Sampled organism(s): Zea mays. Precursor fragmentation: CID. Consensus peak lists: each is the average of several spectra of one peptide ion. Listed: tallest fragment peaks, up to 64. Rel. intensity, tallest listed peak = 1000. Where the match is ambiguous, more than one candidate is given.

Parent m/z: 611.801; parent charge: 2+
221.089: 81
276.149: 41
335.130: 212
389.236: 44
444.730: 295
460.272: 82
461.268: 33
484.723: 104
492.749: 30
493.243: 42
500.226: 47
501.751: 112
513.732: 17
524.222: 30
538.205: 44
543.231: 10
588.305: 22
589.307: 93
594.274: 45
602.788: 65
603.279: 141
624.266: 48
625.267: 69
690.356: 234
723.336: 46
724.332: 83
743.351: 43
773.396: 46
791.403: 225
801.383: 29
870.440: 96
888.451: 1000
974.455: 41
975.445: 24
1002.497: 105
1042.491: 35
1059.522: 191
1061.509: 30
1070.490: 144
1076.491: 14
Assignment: YGNPTTEALEK [secure, 99%]
PTMs: none | Elemental formula: C53H83N13O20 | Bond coverage: 10 of 10 | Residues the ladder does not order: none
Peaks accounted for: 888.451 (y8), 444.730 (y8^2+), 690.356 (y6), 791.403 (y7), 335.130 (b3), 1059.522 (y10), 603.279 (precursor-17^2+), 501.751 (y9^2+), 1002.497 (y9), 870.440 (y8-18), 589.307 (y5), 460.272 (y4), 221.089 (b2), 602.788 (precursor-18^2+), 500.226 (internal PTTEA), 773.396 (y7-18), 389.236 (y3), 493.243 (y9-17^2+), 276.149 (y2), 1042.491 (y10-17), 461.268 (y4 isotope), 492.749 (y9-18^2+), 1076.491 (b10)